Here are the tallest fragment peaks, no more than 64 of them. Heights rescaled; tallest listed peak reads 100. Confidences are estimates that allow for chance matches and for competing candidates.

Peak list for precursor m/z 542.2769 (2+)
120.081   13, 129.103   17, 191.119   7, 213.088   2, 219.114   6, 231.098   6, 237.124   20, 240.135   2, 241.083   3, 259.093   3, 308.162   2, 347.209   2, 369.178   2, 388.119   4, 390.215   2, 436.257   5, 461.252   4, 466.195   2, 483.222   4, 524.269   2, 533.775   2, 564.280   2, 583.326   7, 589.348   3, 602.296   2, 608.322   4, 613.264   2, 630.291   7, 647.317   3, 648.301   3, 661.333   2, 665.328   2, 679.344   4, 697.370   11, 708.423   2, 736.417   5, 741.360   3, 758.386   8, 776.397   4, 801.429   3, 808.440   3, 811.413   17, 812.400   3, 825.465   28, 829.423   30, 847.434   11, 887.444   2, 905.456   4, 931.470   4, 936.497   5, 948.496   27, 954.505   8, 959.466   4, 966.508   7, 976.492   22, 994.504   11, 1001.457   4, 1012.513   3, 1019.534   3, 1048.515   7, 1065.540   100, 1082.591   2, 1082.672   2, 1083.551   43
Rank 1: EEKNFKAFA
Conf.: 0.99
Mods: none | Monoisotopic mass: 1082.5397 Da | Precursor error: -0.4 ppm | Intensity explained: 52% | From protein: Large ribosomal subunit protein eL13 (RPL13, P26373) | Residues: 172-180 | Precursor neutral mass: 1082.539 Da | Stretches of unproven order: none
Interpreted peaks:
120.081   13 imm. F, 129.103   17 ?, 191.119   7 ?, 213.088   2 ?, 219.114   6 y2-H2O, 231.098   6 a2, 237.124   20 y2, 240.135   2 ?, 241.083   3 b2-H2O, 259.093   3 b2, 308.162   2 y3, 347.209   2 int(FKA), 369.178   2 b3-H2O, 388.119   4 ?, 390.215   2 int(KNF), 436.257   5 y4, 461.252   4 int(NFKA), 466.195   2 ?, 483.222   4 b4-H2O, 524.269   2 ?, 533.775   2 ?, 564.280   2 ?, 583.326   7 y5, 589.348   3 ?, 602.296   2 ?, 608.322   4 ?, 613.264   2 ?, 630.291   7 b5-H2O, 647.317   3 ?, 648.301   3 b5, 661.333   2 ?, 665.328   2 ?, 679.344   4 ?, 697.370   11 y6, 708.423   2 ?, 736.417   5 ?, 741.360   3 ?, 758.386   8 b6-H2O, 776.397   4 b6, 801.429   3 ?, 808.440   3 y7-NH3, 811.413   17 ?, 812.400   3 ?, 825.465   28 y7, 829.423   30 b7-H2O, 847.434   11 b7, 887.444   2 ?, 905.456   4 ?, 931.470   4 ?, 936.497   5 y8-H2O, 948.496   27 ?, 954.505   8 y8, 959.466   4 ?, 966.508   7 a8, 976.492   22 b8-H2O, 994.504   11 b8, 1001.457   4 ?, 1012.513   3 ?, 1019.534   3 ?, 1048.515   7 ?, 1065.540   100 ?, 1082.591   2 ?, 1082.672   2 ?, 1083.551   43 precursor

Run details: Organism: Homo sapiens. The peptides were not produced by a protease digestion step. Acquisition instrument: Orbitrap Fusion Lumos.